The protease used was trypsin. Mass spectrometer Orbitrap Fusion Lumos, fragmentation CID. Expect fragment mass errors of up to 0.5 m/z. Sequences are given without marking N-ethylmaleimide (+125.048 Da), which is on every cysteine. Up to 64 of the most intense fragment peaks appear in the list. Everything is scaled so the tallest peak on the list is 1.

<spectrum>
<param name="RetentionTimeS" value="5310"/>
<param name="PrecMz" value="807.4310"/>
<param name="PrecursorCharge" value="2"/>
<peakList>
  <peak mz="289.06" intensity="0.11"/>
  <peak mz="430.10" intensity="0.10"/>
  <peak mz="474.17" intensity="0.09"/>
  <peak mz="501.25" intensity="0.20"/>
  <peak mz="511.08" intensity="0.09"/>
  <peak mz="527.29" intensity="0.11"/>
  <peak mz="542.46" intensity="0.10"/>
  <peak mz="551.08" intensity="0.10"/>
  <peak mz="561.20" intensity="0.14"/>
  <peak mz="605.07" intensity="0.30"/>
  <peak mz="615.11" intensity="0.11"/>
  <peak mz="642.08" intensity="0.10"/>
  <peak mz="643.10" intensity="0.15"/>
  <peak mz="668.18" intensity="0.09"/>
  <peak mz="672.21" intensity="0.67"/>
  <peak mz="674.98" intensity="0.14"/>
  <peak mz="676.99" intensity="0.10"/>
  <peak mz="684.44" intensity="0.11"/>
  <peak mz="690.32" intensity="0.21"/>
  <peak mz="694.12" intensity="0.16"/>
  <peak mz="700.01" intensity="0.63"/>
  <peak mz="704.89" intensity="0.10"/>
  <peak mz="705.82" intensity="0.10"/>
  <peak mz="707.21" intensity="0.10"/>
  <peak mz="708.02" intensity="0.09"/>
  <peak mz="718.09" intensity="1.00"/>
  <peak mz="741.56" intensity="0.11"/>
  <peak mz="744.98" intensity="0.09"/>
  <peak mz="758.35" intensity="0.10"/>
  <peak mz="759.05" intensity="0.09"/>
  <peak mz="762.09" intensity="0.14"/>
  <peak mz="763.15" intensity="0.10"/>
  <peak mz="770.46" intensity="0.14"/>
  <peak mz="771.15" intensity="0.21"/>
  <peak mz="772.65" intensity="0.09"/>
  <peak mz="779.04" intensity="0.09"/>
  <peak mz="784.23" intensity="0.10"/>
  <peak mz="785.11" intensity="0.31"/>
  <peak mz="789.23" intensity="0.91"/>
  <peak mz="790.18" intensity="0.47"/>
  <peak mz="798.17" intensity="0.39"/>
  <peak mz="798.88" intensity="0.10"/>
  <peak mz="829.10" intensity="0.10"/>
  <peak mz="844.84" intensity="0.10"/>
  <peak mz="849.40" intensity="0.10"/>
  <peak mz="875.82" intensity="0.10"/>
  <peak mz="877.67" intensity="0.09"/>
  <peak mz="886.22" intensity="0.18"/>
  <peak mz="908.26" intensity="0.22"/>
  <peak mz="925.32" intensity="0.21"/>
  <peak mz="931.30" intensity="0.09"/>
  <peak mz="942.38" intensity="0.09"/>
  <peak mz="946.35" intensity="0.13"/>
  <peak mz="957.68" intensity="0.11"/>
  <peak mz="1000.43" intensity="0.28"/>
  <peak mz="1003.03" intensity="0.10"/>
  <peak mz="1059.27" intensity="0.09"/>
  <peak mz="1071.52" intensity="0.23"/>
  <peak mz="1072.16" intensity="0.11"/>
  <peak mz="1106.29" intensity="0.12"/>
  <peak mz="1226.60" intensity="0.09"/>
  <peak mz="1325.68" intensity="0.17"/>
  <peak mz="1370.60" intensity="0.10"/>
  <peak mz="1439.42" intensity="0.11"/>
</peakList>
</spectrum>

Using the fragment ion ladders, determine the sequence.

With a charge of 2+, the precursor at m/z 807.4310 amounts to 1612.847 Da as a neutral molecule.

y ions: C-terminus first, starting mass water plus a proton (19.018):
y2 289.06: +270.04 = perhaps N + R (order unknown)
y4 501.25: +212.19 = perhaps D + P, or L/I + V (order unknown)
y5 615.11: +113.86 = N
y6 672.21: +57.10 = G
y7 785.11: +112.90 = L/I
y8 886.22: +101.11 = T
y9 1000.43: +114.21 = N
y10 1071.52: +71.09 = A
From: last y ion; to: whole peptide (MH+); difference: 542.33 = a stretch that the mass alone does not identify

b ladder from the N-terminus, baseline proton = 1.007:
b? 430.10: +429.09 = a stretch that the mass alone does not identify
b? 829.10: +399.00 = a stretch that the mass alone does not identify
b? 942.38: +113.28 = L/I
b? 1226.60: +284.22 = perhaps F + H, or H + M(+15.99), or K/Q + R (order unknown)
b? 1325.68: +99.08 = V
The gap from the last b ion to the whole peptide (MH+, less water) is 270.16, which corresponds to perhaps N + R (order unknown)

From b 430.10, y 1071.52 and the neutral mass: 113.24 = L/I
From b 1226.60, y 501.25 and the neutral mass: 112.99 = L/I

Together the steps give [429.09]LANTLGNLV[270.04], with each open stretch written as its mass. Leu and Ile weigh the same, so both are written L.

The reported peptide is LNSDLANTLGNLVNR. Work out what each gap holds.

LNSD accounts for the 429.09 gap (calc. 429.186).
NR accounts for the 270.04 gap (calc. 270.144).
Whole peptide: calculated 1612.853 Da, measured 1612.847.

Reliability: firm, 99%
Fragment ions:
289.06,y2
501.25,y4
615.11,y5
672.21,y6
785.11,y7
886.22,y8
1000.43,y9
1071.52,y10
430.10,b4
829.10,b8
942.38,b9
1226.60,b12
1325.68,b13
925.32,b9-NH3
798.17,p-H2O^2